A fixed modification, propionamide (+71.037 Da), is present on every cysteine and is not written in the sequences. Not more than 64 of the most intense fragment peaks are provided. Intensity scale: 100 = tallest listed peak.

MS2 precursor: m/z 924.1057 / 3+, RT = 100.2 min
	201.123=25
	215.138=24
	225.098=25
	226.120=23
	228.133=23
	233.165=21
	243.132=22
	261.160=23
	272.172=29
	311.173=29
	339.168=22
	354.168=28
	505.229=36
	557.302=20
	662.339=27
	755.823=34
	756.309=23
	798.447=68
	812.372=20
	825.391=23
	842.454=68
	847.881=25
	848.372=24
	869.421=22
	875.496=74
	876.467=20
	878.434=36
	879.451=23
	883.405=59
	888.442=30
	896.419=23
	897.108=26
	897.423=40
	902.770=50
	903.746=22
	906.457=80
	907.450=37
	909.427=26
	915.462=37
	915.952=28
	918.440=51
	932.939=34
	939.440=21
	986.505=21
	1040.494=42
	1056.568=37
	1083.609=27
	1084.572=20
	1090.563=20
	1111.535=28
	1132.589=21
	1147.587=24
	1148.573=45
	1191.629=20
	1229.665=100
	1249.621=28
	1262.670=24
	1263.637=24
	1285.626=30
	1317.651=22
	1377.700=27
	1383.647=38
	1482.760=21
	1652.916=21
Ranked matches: no peptide assigned

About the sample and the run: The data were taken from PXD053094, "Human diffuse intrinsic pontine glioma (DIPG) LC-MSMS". Sample organism: Homo sapiens. Conditions of this sample: material: anti-Flag immunoprecipitate from whole-cell lysate; extract: Flag affinity pull-down, SDS-PAGE gel bands. Proteins were cut into peptides with trypsin. How were the spectra acquired? On Q Exactive HF, using HCD.